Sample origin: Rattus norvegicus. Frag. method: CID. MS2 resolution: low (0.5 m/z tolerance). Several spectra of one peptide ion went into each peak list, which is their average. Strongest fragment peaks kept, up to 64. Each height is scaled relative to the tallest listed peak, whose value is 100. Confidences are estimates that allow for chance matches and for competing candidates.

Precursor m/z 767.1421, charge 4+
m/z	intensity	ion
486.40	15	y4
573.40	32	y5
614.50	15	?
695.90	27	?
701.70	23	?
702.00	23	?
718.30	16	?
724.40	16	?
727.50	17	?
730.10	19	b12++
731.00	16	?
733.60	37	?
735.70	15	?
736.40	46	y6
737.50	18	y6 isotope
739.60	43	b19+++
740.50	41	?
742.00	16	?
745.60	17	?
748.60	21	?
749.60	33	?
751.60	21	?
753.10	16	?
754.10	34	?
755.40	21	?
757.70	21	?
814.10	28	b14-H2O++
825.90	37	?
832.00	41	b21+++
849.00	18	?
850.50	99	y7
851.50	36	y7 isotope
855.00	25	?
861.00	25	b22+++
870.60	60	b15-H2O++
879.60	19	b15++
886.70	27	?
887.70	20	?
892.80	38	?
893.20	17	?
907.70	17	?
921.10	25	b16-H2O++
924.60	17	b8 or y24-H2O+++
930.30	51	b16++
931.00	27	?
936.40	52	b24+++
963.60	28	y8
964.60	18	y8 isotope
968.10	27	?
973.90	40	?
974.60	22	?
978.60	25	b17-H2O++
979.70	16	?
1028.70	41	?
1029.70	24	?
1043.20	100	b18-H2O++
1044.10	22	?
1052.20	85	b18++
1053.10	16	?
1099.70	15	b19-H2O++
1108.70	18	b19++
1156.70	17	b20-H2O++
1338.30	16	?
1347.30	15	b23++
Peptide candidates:
  EFIANHPDYKQDSVITDEINYSLILK, probability 99%
PTMs: none | Chemical formula: C139H213N33O45 | Calculated monoisotopic mass: 3064.5393 Da | Explained intensity: 51% | Bonds covered: 10 of 25 | Protein match: Glutamate--cysteine ligase catalytic subunit (Gclc, P19468) | Species: Rattus norvegicus | Order not shown by the fragments: E1-D12, S13-I15, D17-E18, L25-K26